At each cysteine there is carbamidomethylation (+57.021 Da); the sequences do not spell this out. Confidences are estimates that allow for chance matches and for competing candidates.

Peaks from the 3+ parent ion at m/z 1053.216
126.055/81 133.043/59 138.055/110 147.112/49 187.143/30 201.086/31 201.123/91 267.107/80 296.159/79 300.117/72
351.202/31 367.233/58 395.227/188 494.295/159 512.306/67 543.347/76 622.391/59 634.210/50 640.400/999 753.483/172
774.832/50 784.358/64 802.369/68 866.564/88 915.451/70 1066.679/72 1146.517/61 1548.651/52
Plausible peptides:
  EHTFSSLLCASDAELSETLSLLLPPTVVK (0.90)
Modifications: only the fixed ones
Molecular formula: C140H229N33O47S
Share of listed intensity explained: 84%
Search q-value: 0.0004
What each peak is:
m/z 147.112: y1
m/z 543.347: y5
m/z 640.400: y6
m/z 753.483: y7
m/z 866.564: y8
m/z 1066.679: y10
m/z 267.107: b2
m/z 802.369: b7
m/z 915.451: b8
m/z 1146.517: b10
m/z 1548.651: b14
m/z 774.832: b14²⁺
m/z 622.391: y6-H2O
m/z 784.358: b7-H2O
m/z 201.086: int AE
m/z 201.123: int SL
m/z 296.159: int PPT
m/z 395.227: int PPTV
m/z 494.295: int PPTVV
m/z 133.043: immonium C(cam)

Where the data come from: Taxonomy: Rattus norvegicus. Sample details: method: nanoLC-MS/MS, data-dependent acquisition, label-free. The protease here was trypsin.